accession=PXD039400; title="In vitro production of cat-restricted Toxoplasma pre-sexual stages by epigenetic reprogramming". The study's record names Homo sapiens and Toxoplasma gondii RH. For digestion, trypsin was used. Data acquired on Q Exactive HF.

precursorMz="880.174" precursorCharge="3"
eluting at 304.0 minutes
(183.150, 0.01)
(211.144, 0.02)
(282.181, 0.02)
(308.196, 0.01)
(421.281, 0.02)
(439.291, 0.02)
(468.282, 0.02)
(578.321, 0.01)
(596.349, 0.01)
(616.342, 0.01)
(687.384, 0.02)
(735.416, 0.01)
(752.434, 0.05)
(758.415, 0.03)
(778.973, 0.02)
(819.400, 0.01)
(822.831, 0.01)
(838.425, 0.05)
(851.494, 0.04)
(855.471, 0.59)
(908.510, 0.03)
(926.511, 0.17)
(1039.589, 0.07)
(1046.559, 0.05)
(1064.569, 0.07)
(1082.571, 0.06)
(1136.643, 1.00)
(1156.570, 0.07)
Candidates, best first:
1. SGPLLQGVVGSSPPLLPLAPAALAAEGR - 90%
Molecular formula: C119H200N32O35
Monoisotopic mass: 2637.4854 Da
Explained intensity: 92%
Bond coverage: 13 of 27
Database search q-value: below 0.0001
Precursor neutral mass: 2637.500 Da
Interpreted peaks:
internal-PL-CO: 183.150
internal-PL: 211.144
internal-PLA: 282.181
internal-PPL: 308.196
internal-PPLL: 421.281
b5: 468.282
b6-H2O: 578.321
b6: 596.349
y6: 616.342
y7: 687.384
b8-NH3: 735.416
b8: 752.434
y8: 758.415
y16^2: 778.973
b9: 851.494
y9: 855.471
b10: 908.510
y10: 926.511
y11: 1039.589
b12-H2O: 1064.569
b12: 1082.571
y12: 1136.643